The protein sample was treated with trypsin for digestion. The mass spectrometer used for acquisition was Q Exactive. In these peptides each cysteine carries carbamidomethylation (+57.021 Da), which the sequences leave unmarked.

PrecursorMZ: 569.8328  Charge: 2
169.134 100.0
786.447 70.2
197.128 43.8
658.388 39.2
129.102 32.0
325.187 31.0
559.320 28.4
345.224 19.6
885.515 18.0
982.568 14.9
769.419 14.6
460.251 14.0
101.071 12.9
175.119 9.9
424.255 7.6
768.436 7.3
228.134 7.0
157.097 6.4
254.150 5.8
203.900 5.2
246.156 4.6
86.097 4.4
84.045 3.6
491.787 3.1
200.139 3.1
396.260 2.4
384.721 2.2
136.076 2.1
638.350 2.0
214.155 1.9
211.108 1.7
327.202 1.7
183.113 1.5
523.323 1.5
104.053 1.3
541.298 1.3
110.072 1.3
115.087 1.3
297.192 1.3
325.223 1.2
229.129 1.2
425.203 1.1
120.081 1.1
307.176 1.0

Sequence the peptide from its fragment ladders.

Precursor record: m/z 569.8328 | charge 2+ | neutral mass 1137.651 Da.

y series, read from the C-terminus, starting from water plus a proton (19.018):
y1 175.119: +156.101 = R
y2 246.156: +71.037 = A
y3 345.224: +99.068 = V
y4 460.251: +115.027 = D
y5 559.320: +99.069 = V
y6 658.388: +99.068 = V
y7 786.447: +128.059 = Q
y8 885.515: +99.068 = V
y9 982.568: +97.053 = P
Beyond the last y ion, up to the whole peptide (MH+): 156.09 = possibly R, or G + V (order not shown)

b-ion ladder, read starting at the N-terminus, from a single proton (1.007):
b 157.097: +156.090 = possibly R, or G + V (order not shown)
b 254.150: +97.053 = P

That gives <gap 156.090>PVQVVDVAR; these steps do not settle the rest.

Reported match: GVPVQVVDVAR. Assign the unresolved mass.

Gap 156.090 -> GV (156.090)
Its calculated mass is 1137.651 Da, and the precursor gives 1137.651.

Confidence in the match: very strong, 99%
Ion assignments: y1 +R (175.119) | y2 +A (246.156) | y3 +V (345.224) | y4 +D (460.251) | y5 +V (559.320) | y6 +V (658.388) | y7 +Q (786.447) | y8 +V (885.515) | y9 +P (982.568) | y9^2 (491.787) | b2 +GV (157.097) | b3 +P (254.150) | y2-17 (229.129) | y7-18 (768.436) | y7-17 (769.419) | y7-18^2 (384.721) | a2 (129.102) | internal VP-28 (169.134) | internal VP (197.128) | internal VQ-28 (200.139) | internal VQ (228.134) | internal PVQ (325.187) | internal VQV (327.202) | internal VPVQ (424.255) | internal PVQVV (523.323) | internal PVQVVD (638.350) | Q-17 immonium (84.045) | Q immonium (101.071)